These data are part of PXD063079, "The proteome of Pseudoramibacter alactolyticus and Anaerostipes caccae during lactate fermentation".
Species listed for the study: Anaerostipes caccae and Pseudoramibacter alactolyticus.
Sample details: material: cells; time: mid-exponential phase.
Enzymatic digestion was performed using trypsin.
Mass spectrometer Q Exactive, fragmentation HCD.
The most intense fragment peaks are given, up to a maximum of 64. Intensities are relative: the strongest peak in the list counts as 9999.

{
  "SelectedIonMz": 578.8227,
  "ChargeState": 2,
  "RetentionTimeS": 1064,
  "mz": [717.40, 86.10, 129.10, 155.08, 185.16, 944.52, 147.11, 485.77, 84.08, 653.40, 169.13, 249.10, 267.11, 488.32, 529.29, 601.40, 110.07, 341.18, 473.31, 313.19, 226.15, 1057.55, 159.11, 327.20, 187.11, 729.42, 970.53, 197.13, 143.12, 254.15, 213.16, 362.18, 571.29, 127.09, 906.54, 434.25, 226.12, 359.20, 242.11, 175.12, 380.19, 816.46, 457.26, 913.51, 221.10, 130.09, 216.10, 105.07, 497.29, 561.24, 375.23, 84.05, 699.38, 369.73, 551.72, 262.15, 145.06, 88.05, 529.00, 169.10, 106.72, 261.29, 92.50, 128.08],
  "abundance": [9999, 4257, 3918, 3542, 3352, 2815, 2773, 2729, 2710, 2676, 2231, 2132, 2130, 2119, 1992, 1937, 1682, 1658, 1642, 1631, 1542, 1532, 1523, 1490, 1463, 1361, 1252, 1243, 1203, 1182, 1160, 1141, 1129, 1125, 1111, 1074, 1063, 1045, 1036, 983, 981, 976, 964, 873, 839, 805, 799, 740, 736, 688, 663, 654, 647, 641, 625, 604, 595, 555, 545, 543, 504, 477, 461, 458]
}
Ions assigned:
y1 147.11
y4 473.31
y6 717.40
y6²⁺ 359.20
y7 816.46
y8²⁺ 457.26
y9 970.53
y9²⁺ 485.77
y10²⁺ 529.29
b2 187.11
b4 341.18
y1-H2O 129.10
y1-NH3 130.09
y6-CH4SO 653.40
y6-CH4SO²⁺ 327.20
y9-CH4SO 906.54
y10-CH4SO²⁺ 497.29
b2-H2O 169.10
b3-H2O 226.12
a2 159.11
a4 313.19
SGP internal 242.11
GPV internal 254.15
immonium K-NH3 84.08
Possible peptides:
1. VSGPVPM[Oxidation]PTKK [99%]
Modified residues: oxidation on M7
Mass error: -1.2 ppm
Intensity explained: 47%
Bond coverage: 7 of 10
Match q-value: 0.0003
Protein: Small ribosomal subunit protein uS10 (rpsJ, B0MGT6)
Residues: 31-41
Observed mass: 1155.631 Da